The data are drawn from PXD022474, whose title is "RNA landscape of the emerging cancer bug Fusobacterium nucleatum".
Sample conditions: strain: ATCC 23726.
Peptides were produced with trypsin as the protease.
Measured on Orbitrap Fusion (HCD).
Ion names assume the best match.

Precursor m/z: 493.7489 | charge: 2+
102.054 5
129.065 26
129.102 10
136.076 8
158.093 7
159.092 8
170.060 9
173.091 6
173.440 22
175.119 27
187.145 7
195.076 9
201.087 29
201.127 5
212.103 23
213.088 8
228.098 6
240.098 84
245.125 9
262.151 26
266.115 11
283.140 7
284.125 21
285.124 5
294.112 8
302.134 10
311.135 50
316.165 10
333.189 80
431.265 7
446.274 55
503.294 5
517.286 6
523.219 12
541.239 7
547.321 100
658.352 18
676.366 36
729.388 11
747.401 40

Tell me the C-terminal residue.
That is arginine (R).

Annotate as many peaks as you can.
[(175.12, "y1"), (262.15, "y2"), (333.19, "y3"), (446.27, "y4"), (547.32, "y5"), (676.37, "y6"), (747.40, "y7"), (240.10, "b2"), (311.14, "b3"), (158.09, "y1-NH3"), (245.13, "y2-NH3"), (316.17, "y3-NH3"), (658.35, "y6-H2O"), (729.39, "y7-H2O"), (294.11, "b3-NH3"), (523.22, "b5-H2O"), (212.10, "a2"), (283.14, "a3"), (173.09, "internal AE-CO"), (201.09, "internal AE"), (284.13, "internal AET-H2O"), (302.13, "internal AET"), (102.05, "imm(E)")]

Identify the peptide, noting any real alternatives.
(pyro)-QQAETIASR
Estimated confidence: 0.99

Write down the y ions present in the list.
y1, y2, y3, y4, y5, y6 and y7.

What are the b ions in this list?
b2 and b3.

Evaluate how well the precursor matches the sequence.
Error +0.4 ppm vs. calculated m/z 493.7487.